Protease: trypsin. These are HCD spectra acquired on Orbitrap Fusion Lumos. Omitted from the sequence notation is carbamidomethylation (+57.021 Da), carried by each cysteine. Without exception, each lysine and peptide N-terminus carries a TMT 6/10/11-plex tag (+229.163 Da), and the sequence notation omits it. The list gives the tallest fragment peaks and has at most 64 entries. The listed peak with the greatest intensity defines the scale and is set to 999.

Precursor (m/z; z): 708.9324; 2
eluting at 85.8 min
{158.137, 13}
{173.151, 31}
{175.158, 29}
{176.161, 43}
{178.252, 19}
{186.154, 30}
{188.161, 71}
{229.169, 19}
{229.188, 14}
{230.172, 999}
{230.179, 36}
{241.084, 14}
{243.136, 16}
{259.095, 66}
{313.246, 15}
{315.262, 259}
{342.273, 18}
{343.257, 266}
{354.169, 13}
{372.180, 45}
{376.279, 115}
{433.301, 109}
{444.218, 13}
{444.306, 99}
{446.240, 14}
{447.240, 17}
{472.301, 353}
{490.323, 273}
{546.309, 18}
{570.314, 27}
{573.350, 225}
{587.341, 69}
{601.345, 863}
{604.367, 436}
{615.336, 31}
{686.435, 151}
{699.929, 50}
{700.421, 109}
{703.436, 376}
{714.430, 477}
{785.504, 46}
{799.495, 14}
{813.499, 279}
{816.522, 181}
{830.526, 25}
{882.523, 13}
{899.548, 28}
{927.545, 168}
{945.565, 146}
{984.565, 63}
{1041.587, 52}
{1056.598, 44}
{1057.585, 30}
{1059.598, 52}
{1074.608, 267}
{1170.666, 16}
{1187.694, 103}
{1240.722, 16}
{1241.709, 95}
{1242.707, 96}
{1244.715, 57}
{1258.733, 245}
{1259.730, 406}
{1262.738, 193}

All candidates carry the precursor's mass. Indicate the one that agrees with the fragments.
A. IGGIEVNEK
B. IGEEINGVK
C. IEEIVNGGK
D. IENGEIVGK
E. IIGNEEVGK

C (IEEIVNGGK). Per candidate, the matched b and y ions number 4 for A, 4 for B, 16 for C, 8 for D and 6 for E.

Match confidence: 99%
Ion assignments: intact tag = 230.172; int(EE-H2O) = 241.084; int(EI) = 243.136; int(EE) = 259.095; a1 = 315.262; b1 = 343.257; int(EEI-H2O) = 354.169; int(EEI) = 372.180; y1 = 376.279; y2 = 433.301; a2 = 444.306; b2 = 472.301; y3 = 490.323; a3 = 573.350; y4-NH3 = 587.341; b3 = 601.345; y4 = 604.367; a4 = 686.435; parent-H2O²⁺ = 699.929; parent-NH3²⁺ = 700.421; y5 = 703.436; b4 = 714.430; a5 = 785.504; y6-NH3 = 799.495; b5 = 813.499; y6 = 816.522; a6 = 899.548; b6 = 927.545; y7 = 945.565; b7 = 984.565; b8 = 1041.587; y8-H2O = 1056.598; y8-NH3 = 1057.585; y8 = 1074.608